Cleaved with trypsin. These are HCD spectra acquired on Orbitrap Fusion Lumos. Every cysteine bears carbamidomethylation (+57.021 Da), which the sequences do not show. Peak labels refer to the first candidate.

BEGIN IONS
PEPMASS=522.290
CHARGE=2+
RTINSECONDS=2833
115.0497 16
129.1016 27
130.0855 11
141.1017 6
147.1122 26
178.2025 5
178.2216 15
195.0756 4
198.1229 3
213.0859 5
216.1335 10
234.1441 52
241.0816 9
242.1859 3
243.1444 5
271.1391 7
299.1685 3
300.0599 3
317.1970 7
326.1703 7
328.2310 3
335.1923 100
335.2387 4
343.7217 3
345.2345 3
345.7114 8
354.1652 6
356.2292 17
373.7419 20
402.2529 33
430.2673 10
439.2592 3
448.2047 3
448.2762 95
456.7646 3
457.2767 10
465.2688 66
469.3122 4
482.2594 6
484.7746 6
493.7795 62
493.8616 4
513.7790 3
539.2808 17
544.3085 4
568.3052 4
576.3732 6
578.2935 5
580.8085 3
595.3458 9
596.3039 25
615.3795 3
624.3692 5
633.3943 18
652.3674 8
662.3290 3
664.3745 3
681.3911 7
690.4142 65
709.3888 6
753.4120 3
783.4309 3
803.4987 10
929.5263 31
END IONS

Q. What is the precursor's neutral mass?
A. M = (m/z − 1.00728) × 2 = 1042.565 Da.

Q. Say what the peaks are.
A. 147.11 y1 | 234.14 y2 | 335.19 y3 | 448.28 y4 | 690.41 y5 | 345.71 y5^2 | 803.50 y6 | 402.25 y6^2 | 241.08 b2 | 354.17 b3 | 596.30 b4 | 709.39 b5 | 129.10 y1-H2O | 130.09 y1-NH3 | 216.13 y2-H2O | 430.27 y4-H2O | 578.29 b4-H2O | 213.09 a2 | 326.17 a3 | 568.31 a4 | 681.39 a5 | 513.78 parent-NH3^2 | 356.23 int. IK[GG] | 457.28 int. K[GG]IT | 469.31 int. IK[GG]I | 544.31 int. K[GG]ITS

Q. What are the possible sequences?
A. [Gln->pyro-Glu]-QEIK[GG]ITSK
How sure: 0.99

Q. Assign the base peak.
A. m/z 335.1923 is assigned as y3, that is, the last 3 residues (TSK), charge 1+.

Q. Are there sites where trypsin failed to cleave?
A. No site was missed.